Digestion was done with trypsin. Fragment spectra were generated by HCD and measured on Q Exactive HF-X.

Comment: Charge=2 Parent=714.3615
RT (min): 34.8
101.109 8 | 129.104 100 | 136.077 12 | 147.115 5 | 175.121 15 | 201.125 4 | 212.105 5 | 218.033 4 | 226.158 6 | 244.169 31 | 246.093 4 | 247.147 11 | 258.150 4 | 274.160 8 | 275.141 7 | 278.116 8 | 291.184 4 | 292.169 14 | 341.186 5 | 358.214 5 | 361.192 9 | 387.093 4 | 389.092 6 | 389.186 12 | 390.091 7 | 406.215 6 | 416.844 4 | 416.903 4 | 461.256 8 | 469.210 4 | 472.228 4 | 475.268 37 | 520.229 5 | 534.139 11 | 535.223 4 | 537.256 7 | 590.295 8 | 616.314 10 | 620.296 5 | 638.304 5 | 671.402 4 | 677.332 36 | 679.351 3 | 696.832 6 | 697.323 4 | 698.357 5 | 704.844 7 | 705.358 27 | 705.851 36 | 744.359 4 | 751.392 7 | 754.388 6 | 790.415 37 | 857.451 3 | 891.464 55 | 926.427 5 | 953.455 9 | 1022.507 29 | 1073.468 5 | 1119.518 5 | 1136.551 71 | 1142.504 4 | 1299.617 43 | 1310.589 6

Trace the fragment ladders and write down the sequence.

The precursor m/z of 714.3615 at charge 2+ translates to a neutral mass of 1426.708 Da.

Take water plus a proton (19.018) as the start and read the y series from the C-terminus:
y1 175.121: +156.103 = R
y(n) 475.268: +300.147 = residues left unassigned
y(n) 590.295: +115.027 = D
y(n) 677.332: +87.037 = S
y(n) 790.415: +113.083 = L/I
y(n) 891.464: +101.049 = T
y(n) 1022.507: +131.043 = M
y(n) 1136.551: +114.044 = N
y(n) 1299.617: +163.066 = Y
Last y -> MH+ (whole peptide): 128.10 = K

Beginning at a proton (1.007), read the b ions from the N-terminus:
b2 292.169: +291.162 = a gap that fits K + Y (order open)
b3 406.215: +114.046 = N
b4 537.256: +131.041 = M
b5 638.304: +101.048 = T
b6 751.392: +113.088 = L/I
b8 953.455: +202.063 = a gap that fits A + M, or C + V, or D + S (order open)

Together the steps give KYNMTLSD[300.147 Da]R, with each open stretch written as its mass. Each L may be isoleucine.

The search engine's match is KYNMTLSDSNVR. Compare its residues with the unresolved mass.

300.147 = SNV (calculated 300.143)
Total: 1426.687 Da calculated, 1426.708 Da from the precursor.

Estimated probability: 0.99
Assigned peaks:
- 101.109: a1
- 136.077: Y immonium
- 175.121: y1
- 201.125: internal-LS
- 246.093: internal-NM
- 274.160: b2-H2O
- 275.141: b2-NH3
- 278.116: internal-YN
- 292.169: b2
- 389.186: b3-NH3
- 406.215: b3
- 475.268: y4
- 520.229: b4-NH3
- 537.256: b4
- 590.295: y5
- 620.296: b5-H2O
- 638.304: b5
- 677.332: y6
- 705.358: precursor-H2O^2
- 705.851: precursor-NH3^2
- 751.392: b6
- 790.415: y7
- 891.464: y8
- 953.455: b8
- 1022.507: y9
- 1119.518: y10-NH3
- 1136.551: y10
- 1299.617: y11